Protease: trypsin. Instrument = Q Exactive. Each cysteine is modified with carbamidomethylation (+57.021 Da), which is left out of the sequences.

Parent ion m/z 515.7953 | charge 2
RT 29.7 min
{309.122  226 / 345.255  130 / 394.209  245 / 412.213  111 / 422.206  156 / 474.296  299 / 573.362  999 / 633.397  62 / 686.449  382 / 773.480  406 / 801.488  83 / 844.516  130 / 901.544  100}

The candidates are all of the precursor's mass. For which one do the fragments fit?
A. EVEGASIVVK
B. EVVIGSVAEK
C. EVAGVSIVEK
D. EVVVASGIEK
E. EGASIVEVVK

The answer is EGASIVEVVK, option E. b and y ion matches: 2 for A, 1 for B, 1 for C, 1 for D and 7 for E.

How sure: secure
Ion assignments: 345.255 (y3), 474.296 (y4), 573.362 (y5), 686.449 (y6), 773.480 (y7), 844.516 (y8), 901.544 (y9)